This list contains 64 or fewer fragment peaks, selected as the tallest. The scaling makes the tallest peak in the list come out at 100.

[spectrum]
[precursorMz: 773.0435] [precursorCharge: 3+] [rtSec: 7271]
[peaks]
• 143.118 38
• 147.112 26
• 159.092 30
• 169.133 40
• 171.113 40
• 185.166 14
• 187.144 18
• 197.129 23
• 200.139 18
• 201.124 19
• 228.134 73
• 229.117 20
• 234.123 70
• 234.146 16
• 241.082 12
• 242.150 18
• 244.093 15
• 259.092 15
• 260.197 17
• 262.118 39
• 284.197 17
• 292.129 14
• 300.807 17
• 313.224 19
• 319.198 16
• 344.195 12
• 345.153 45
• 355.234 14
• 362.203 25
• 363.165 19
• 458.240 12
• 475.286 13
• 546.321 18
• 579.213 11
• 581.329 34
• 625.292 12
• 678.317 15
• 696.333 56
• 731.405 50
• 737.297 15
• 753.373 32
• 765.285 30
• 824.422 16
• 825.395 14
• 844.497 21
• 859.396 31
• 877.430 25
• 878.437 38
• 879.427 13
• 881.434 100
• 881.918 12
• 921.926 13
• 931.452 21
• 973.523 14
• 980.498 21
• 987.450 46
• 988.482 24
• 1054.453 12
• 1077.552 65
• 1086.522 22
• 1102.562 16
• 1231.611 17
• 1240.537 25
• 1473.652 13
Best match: HIDTASAYQVEEEIGQAIQSK (prob. 90%)
Mods: none | Theoretical neutral mass: 2316.1234 Da | Backbone bonds with an ion: 14 of 20 | Neutral mass: 2316.109 Da | Order not fixed by the main ion series: H1-S6, G15-Q16
Ion assignments:
147.112 → y_1+ +K
234.146 → y_2+ +S
362.203 → y_3+ +Q
475.286 → y_4+ +I
546.321 → y_5+ +A
731.405 → y_7+ +GQ
844.497 → y_8+ +I
973.523 → y_9+ +E
1102.562 → y_10+ +E
1231.611 → y_11+ +E
625.292 → b_6+
696.333 → b_7+ +A
859.396 → b_8+ +Y
987.450 → b_9+ +Q
1086.522 → b_10+ +V
1473.652 → b_13+ +EEE
921.926 → b_17++
344.195 → y_3-H2O+
881.434 → y_16-H2O++
881.918 → y_16-NH3++
678.317 → b_7-H2O+
363.165 → internal-AYQ

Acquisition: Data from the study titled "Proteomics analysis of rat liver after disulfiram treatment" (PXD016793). The sample was sourced from Rattus norvegicus. Liver homogenized in sodium deoxycholate buffer, reduced/alkylated (TCEP, chloroacetamide), trypsin digested, SDB-RPS StageTip cleanup; nanoLC C18 120 min gradient, Q Exactive HF-X DDA top20 HCD positive mode; MaxQuant LFQ. The sample: strain: Sprague-Dawley; material: liver; treatment: none (standard diet alone); dose: 0 mg/kg body weight; medium: standard diet; time: 12 weeks. Protease: trypsin. Which fragmentation method? HCD.